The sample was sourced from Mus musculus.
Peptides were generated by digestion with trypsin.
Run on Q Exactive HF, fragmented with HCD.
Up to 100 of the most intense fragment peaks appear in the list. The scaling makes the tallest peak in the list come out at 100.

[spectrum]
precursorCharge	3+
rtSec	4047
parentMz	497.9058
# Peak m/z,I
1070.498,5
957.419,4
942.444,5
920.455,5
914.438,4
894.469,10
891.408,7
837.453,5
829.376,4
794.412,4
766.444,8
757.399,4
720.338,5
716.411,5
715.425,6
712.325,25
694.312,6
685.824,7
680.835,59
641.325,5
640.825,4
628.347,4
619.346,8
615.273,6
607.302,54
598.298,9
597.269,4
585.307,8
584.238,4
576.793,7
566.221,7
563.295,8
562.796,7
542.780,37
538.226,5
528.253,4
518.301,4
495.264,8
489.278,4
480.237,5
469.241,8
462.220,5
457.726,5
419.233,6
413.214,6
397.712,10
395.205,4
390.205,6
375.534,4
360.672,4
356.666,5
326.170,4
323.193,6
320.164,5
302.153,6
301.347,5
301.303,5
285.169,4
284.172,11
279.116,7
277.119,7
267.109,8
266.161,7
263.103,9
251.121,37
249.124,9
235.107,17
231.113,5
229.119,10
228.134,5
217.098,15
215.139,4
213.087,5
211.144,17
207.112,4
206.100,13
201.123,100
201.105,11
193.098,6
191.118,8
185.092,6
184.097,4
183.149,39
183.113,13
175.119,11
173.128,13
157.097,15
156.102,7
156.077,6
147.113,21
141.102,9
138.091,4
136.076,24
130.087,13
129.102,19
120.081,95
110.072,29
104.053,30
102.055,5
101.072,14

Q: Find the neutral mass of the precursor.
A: 1490.696 Da, i.e. (m/z − 1.00728) × 3.

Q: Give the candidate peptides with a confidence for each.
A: MFEFYERVSGAR
Assignment confidence: 99%

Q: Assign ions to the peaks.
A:
175.119,y1
390.205,y4
489.278,y5
323.193,y6 2+
469.241,y8 2+
542.780,y9 2+
607.302,y10 2+
680.835,y11 2+
279.116,b2
285.169,y3-H2O
628.347,y6-NH3
757.399,y7-NH3
920.455,y8-NH3
598.298,y10-H2O 2+
615.273,b10-NH3 2+
251.121,a2
102.055,imm E
104.053,imm M
120.081,imm F
136.076,imm Y

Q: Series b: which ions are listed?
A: b2.

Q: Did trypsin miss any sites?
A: n = 1; after R7.